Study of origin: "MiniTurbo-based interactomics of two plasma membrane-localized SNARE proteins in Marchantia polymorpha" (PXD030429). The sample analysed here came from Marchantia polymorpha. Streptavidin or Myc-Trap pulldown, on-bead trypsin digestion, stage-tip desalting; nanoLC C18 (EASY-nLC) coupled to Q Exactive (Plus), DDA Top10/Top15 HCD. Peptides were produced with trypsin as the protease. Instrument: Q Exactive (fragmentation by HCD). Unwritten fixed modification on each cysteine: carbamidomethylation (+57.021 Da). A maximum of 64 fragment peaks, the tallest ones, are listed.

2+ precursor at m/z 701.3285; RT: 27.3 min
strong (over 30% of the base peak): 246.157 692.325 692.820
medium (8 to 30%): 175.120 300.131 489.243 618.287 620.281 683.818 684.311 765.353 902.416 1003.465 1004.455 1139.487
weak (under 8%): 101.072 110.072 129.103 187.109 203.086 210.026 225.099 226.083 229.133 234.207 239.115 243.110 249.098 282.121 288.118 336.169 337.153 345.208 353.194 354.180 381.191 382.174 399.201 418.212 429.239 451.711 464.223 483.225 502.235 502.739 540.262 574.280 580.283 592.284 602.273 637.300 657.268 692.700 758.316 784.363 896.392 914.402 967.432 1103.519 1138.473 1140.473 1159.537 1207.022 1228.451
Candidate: QNGVTHFEAGDAR [secure]
PTMs: none
Theoretical neutral mass: 1400.6433 Da
Explained intensity: 76%
Bond coverage: 10 of 12
Matched peaks: 101.072 -> a1; 110.072 -> imm H; 175.120 -> y1; 225.099 -> b2-H2O; 226.083 -> b2-NH3; 229.133 -> y2-NH3; 239.115 -> int. TH; 243.110 -> b2; 246.157 -> y2; 282.121 -> b3-H2O; 300.131 -> b3; 381.191 -> b4-H2O; 382.174 -> b4-NH3; 399.201 -> b4; 418.212 -> y4; 451.711 -> y8²⁺; 483.225 -> b5-NH3; 489.243 -> y5; 502.235 -> y9²⁺; 580.283 -> y11²⁺; 618.287 -> y6; 620.281 -> b6-NH3; 637.300 -> b6; 692.325 -> parent-H2O²⁺; 692.820 -> parent-NH3²⁺; 765.353 -> y7; 896.392 -> b8-NH3; 902.416 -> y8; 967.432 -> b9-NH3; 1003.465 -> y9; 1139.487 -> b11-NH3